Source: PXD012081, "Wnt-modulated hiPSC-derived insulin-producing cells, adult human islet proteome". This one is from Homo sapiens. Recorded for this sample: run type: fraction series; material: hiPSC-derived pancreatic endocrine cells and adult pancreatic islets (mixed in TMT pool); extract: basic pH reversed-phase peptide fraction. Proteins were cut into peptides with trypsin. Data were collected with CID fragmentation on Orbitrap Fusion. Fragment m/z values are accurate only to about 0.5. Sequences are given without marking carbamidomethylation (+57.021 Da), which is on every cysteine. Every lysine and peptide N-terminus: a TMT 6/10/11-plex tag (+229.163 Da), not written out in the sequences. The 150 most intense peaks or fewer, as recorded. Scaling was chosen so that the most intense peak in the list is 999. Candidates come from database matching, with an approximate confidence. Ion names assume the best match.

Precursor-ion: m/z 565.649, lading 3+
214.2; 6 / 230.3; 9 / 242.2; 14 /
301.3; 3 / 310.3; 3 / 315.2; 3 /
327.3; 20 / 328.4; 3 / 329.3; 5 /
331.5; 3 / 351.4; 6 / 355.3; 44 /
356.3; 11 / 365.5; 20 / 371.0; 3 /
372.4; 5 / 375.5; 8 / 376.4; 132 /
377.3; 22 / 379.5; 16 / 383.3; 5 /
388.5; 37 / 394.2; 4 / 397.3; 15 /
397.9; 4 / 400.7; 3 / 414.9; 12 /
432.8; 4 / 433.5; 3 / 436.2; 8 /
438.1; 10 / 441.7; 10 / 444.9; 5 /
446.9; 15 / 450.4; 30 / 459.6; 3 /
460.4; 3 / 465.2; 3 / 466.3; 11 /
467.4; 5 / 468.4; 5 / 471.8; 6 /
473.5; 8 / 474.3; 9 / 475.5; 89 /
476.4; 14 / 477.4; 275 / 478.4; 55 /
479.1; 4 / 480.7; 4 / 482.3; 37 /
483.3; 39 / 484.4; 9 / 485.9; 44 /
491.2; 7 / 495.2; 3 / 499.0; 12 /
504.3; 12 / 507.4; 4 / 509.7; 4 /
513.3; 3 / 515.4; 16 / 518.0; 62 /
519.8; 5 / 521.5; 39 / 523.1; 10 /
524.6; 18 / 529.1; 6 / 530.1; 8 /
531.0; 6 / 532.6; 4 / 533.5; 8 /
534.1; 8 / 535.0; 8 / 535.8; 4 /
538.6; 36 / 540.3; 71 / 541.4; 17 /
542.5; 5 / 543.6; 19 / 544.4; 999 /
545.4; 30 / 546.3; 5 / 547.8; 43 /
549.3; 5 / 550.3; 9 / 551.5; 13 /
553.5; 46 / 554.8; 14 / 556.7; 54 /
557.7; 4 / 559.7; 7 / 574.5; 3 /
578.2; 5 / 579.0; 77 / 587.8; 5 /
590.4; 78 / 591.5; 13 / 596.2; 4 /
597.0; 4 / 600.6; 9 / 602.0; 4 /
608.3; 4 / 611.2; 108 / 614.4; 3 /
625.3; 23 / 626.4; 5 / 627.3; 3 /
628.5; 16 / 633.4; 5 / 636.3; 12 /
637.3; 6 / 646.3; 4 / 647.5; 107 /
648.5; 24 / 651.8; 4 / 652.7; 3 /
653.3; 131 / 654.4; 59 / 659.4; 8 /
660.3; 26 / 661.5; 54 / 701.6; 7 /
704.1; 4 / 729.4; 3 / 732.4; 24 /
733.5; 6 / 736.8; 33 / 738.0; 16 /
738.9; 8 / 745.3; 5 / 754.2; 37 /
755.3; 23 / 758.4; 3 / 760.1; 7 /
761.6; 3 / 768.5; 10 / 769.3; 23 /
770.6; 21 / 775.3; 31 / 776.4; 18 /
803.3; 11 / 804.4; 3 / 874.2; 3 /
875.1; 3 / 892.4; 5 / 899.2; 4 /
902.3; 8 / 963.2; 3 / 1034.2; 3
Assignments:
y1	376.4
y2	475.5
y3	590.4
y4	661.5
y5	732.4
b6^2+	482.3
b7^2+	518.0
b8^2+	553.5
b9^2+	611.2
b10^2+	660.3
b3-NH3	647.5
b8-H2O^2+	544.4
y1 iso1	377.3
y2 iso1	476.4
y3 iso1	591.5
b3-NH3 iso1	648.5
y5 iso1	733.5
Top hit: RM[Oxidation]MEVAAADVK (55%) or RMM[Oxidation]EVAAADVK (45%)
The fragments leave the site open.
Protein's organism: Homo sapiens